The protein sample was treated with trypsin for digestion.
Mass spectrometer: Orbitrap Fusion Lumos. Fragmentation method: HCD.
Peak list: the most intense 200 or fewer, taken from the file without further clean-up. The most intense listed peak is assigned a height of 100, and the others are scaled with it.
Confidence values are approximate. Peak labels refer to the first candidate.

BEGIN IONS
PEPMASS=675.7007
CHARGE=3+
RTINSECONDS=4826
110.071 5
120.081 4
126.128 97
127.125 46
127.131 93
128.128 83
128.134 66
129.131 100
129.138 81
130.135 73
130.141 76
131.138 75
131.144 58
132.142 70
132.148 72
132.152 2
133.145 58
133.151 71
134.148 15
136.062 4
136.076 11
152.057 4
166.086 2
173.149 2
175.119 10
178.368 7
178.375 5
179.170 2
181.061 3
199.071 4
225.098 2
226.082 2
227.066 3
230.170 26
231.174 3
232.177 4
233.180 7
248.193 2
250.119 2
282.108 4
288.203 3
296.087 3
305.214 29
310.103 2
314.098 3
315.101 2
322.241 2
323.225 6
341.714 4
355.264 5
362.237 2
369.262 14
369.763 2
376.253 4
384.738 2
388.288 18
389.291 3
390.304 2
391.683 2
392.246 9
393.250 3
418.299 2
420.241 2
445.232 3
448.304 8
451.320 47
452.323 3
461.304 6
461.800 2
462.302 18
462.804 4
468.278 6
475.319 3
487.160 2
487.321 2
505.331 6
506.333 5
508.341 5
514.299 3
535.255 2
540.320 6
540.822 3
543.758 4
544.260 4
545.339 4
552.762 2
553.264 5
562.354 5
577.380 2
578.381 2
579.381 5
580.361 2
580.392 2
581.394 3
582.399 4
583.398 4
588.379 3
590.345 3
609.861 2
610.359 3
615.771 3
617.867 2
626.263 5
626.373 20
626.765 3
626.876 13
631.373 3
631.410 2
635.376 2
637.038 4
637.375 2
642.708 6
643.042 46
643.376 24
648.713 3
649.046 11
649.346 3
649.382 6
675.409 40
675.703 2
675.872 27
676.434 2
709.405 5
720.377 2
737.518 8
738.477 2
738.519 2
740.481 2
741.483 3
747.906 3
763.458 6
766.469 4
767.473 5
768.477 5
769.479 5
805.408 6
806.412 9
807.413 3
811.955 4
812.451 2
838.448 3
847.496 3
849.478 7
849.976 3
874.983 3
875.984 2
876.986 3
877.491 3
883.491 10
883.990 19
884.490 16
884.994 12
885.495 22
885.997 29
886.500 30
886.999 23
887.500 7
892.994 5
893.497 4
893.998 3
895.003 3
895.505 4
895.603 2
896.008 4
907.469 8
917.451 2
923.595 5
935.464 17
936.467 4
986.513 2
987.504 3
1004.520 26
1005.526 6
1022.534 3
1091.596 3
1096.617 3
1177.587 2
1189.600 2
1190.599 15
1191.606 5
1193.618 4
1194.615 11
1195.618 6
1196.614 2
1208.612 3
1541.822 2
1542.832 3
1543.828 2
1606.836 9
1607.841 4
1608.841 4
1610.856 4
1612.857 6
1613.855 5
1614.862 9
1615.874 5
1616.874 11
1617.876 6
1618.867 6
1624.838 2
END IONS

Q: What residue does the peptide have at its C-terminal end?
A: Lysine, K.

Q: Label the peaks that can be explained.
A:
- y1, 451.320
- y2, 580.361
- y3, 709.405
- y4, 838.448
- b1, 737.518
- b1^2, 369.262
- b2, 923.595
- b2^2, 462.302
- y2-H2O, 562.354
- y5-H3PO4, 907.469
- y6-H3PO4, 1004.520
- y7-H3PO4, 1190.599
- b4-H3PO4^2, 545.339
- b5-H3PO4^2, 609.861
- a2, 895.603
- parent-H3PO4^3, 643.042
- parent^3, 675.703
- whole tag, 305.214
- reporter ion, 126.128
- reporter ion, 127.125
- reporter ion, 127.131
- reporter ion, 128.128
- reporter ion, 128.134
- reporter ion, 129.131
- reporter ion, 129.138
- reporter ion, 130.135
- reporter ion, 130.141
- reporter ion, 131.138
- reporter ion, 131.144
- reporter ion, 132.142
- reporter ion, 132.148
- reporter ion, 132.152
- reporter ion, 133.145
- reporter ion, 133.151
- reporter ion, 134.148
- b1^2+i, 369.763
- y1+i, 452.323
- b2^2+i, 462.804
- b5-H3PO4^2+i, 610.359
- parent-H3PO4^3+i, 643.376
- b1+i, 738.519
- y6-H3PO4+i, 1005.526
- y7-H3PO4+i, 1191.606

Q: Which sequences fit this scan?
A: (+304.21)-K(+304.21)WPS(+79.97)EEEK(+304.21) (near certain)

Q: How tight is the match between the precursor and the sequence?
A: Theoretical m/z 675.7007; mass error +0.1 ppm.

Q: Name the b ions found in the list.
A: b1 and b2.

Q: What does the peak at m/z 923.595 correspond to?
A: The ion at m/z 923.595 is b2, corresponding to the first 2 residues (KW), charge 1+.